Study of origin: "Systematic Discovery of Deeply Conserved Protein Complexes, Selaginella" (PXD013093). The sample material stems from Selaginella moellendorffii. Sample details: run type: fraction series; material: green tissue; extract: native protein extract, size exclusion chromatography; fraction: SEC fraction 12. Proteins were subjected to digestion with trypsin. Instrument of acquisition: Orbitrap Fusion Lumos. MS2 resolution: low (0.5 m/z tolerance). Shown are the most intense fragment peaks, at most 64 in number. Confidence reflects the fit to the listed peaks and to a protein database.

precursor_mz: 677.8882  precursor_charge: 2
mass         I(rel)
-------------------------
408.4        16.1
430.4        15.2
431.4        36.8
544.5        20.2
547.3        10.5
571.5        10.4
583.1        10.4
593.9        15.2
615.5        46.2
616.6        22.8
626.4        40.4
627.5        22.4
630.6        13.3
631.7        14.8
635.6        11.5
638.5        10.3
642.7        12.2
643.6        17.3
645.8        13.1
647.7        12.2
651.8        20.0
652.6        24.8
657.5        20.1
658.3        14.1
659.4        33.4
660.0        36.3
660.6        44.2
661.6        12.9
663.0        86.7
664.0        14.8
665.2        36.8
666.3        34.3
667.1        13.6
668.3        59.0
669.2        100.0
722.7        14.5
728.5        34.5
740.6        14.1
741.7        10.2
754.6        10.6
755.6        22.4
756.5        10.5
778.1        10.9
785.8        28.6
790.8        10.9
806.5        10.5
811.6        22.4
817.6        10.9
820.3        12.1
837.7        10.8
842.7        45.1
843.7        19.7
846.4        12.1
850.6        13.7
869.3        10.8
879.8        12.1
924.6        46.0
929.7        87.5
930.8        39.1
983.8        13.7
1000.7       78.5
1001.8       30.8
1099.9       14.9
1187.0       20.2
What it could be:
#1 APSVASGGIAIGLNK | confident, 99%
Chemical formula: C59H103N17O19 | Calculated mass: 1353.7616 Da | Precursor mass error: +0.2 ppm | Matched intensity: 46% | Backbone bonds with an ion: 11 of 14 | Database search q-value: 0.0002 | Order not fixed by the main ion series: G12-K15
Peak identities: 669.2 [prec-H2O^2], 929.7 [y(10)], 1000.7 [y(11)], 615.5 [y(6)], 924.6 [b(11)], 842.7 [y(9)], 930.8 [y(10) isotope], 431.4 [y(4)], 728.5 [y(7)], 1001.8 [y(11) isotope], 785.8 [y(8)], 616.6 [y(6) isotope], 811.6 [b(10)], 1187.0 [y(13)], 544.5 [y(5)], 843.7 [y(9) isotope], 408.4 [b(5)-H2O], 1099.9 [y(12)], 740.6 [b(9)], 642.7 [y(14)^2]